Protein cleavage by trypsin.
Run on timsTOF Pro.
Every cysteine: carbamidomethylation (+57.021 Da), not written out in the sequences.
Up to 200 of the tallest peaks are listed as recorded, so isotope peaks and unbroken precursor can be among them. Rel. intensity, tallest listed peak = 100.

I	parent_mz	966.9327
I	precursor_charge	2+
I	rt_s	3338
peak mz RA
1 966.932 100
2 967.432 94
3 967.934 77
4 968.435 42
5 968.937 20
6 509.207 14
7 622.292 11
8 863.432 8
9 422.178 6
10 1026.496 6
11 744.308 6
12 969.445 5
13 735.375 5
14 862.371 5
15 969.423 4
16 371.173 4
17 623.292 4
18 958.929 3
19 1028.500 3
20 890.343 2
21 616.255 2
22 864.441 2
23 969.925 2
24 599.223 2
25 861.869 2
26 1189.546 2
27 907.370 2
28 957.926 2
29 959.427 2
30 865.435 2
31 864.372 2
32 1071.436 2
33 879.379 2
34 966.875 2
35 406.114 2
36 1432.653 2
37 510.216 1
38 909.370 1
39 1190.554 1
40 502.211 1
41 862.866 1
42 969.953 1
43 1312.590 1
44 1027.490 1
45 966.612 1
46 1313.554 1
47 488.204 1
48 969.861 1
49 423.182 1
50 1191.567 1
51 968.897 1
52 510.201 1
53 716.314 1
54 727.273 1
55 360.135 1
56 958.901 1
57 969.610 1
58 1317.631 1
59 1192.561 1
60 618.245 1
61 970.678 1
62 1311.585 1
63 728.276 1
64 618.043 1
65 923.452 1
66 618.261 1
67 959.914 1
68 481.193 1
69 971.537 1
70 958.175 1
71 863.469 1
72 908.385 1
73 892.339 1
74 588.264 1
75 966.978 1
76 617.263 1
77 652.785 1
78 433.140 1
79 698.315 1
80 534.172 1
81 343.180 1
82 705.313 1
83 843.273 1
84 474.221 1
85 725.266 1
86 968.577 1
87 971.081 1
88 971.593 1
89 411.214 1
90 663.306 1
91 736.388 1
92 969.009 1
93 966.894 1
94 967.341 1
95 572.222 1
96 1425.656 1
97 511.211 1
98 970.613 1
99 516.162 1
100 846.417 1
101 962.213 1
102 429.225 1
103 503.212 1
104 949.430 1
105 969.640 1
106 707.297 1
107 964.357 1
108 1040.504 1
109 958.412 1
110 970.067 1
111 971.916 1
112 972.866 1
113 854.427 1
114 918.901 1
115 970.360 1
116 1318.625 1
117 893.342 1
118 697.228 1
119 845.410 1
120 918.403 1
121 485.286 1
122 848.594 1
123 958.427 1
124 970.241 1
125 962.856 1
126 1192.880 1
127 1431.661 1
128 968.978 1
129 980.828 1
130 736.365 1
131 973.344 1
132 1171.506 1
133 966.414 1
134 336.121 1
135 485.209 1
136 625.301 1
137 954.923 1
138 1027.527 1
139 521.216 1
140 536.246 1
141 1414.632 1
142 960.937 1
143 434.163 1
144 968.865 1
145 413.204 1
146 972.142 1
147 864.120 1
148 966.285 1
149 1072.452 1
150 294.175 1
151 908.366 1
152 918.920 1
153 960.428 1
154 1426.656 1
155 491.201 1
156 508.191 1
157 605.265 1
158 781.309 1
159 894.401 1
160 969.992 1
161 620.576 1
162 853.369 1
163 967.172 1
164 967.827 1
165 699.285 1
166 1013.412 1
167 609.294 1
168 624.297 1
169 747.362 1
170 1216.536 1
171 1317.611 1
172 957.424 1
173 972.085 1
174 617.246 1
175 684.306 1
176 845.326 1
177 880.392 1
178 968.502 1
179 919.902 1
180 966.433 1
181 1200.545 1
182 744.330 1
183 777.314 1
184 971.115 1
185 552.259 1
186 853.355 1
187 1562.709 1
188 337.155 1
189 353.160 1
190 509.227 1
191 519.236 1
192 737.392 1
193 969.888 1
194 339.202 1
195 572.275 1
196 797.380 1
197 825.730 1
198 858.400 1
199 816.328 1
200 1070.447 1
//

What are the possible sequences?
PLCMNQYYQILSSCR - 0.99

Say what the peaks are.
343.180	a(3)
353.160	b(3)-H2O
371.173	b(3)
422.178	y(3)
423.182	y(3) 13C
491.201	y(4)-H2O
502.211	b(4)
503.212	b(4) 13C
509.207	y(4)
534.172	internal CMNQ
599.223	b(5)-NH3
605.265	y(5)-NH3
616.255	b(5)
617.263	b(5) 13C
622.292	y(5)
623.292	y(5) 13C
624.297	y(5) 13C2
716.314	a(6)
727.273	b(6)-NH3
728.276	b(6)-NH3 13C
735.375	y(6)
744.308	b(6)
845.410	y(7)-H2O
846.417	y(7)-NH3
853.355	y(13)-NH3++
861.869	y(13)++
863.432	y(7)
879.379	a(7)
890.343	b(7)-NH3
907.370	b(7)
908.366	b(7) 13C
918.403	y(14)++
918.901	y(14)++ 13C
957.926	p-H2O++
958.412	p-NH3++
958.427	p-H2O++ 13C
966.932	p++
1026.496	y(8)
1027.490	y(8) 13C
1070.447	b(8)
1189.546	y(9)
1190.554	y(9) 13C
1191.567	y(9) 13C2
1192.561	y(9) 13C3
1311.585	b(10)
1312.590	b(10) 13C
1317.631	y(10)
1318.625	y(10) 13C
1414.632	y(11)-NH3
1431.661	y(11)
1562.709	y(12)